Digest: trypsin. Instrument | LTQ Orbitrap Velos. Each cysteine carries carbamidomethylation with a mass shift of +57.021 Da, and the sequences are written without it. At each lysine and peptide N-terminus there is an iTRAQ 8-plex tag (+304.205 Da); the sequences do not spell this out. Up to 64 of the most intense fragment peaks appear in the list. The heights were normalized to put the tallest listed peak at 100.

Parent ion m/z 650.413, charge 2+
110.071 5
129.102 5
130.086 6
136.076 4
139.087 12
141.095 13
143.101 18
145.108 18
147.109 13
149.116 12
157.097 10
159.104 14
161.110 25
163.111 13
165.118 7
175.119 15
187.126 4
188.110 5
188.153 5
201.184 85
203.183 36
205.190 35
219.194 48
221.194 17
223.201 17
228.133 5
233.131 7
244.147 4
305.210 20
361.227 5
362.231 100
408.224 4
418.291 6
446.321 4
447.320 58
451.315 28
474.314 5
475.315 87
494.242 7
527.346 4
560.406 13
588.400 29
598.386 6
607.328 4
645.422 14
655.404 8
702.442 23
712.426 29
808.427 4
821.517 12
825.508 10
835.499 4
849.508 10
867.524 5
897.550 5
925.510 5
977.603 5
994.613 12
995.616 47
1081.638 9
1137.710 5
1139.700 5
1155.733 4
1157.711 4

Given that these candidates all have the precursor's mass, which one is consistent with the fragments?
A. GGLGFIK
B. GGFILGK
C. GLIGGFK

GLIGGFK, choice C.

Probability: 99%
Peaks accounted for: internal IGG (228.13); intact tag (305.21); b1 (362.23); a2 (447.32); y1 (451.32); b2 (475.32); a3 (560.41); b3 (588.40); y2 (598.39); b4 (645.42); y3 (655.40); b5 (702.44); y4 (712.43); a6 (821.52); y5 (825.51); b6 (849.51)